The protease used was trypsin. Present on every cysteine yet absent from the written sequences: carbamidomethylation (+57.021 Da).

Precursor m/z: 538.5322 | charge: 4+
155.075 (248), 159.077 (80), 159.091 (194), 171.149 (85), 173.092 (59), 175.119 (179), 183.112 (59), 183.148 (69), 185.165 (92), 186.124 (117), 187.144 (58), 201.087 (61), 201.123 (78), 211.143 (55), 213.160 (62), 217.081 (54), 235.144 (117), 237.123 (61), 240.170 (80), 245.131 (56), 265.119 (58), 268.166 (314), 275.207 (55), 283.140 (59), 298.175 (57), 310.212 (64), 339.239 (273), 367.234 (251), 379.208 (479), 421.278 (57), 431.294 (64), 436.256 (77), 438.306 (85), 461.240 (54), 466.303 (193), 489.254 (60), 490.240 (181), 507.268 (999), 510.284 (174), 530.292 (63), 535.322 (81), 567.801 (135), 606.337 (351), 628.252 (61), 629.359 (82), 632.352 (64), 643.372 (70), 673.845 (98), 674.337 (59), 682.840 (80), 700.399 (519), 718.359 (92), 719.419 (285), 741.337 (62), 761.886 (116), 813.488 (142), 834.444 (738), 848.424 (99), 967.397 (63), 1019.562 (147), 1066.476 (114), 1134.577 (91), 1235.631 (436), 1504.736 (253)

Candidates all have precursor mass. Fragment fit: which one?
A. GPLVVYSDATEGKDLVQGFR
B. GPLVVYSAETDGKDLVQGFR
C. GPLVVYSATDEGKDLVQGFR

The answer is B.

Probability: 99%
Assigned peaks: 159.077 is internal SA; 173.092 is internal AE-CO; 175.119 is y1; 183.148 is internal PL-CO; 185.165 is internal LV-CO; 186.124 is internal GK; 201.087 is internal AE; 211.143 is internal PL; 213.160 is internal LV; 217.081 is internal TD; 240.170 is a3; 268.166 is b3; 310.212 is internal PLV; 339.239 is a4; 367.234 is b4; 379.208 is y3; 438.306 is a5; 466.303 is b5; 489.254 is y4-H2O; 490.240 is y4-NH3; 507.268 is y4; 510.284 is y9^2+; 567.801 is y10^2+; 606.337 is y5; 629.359 is b6; 673.845 is y12-H2O^2+; 674.337 is y12-NH3^2+; 682.840 is y12^2+; 718.359 is y13^2+; 719.419 is y6; 761.886 is y14^2+; 834.444 is y7; 1019.562 is y9; 1134.577 is y10; 1235.631 is y11; 1504.736 is y14-H2O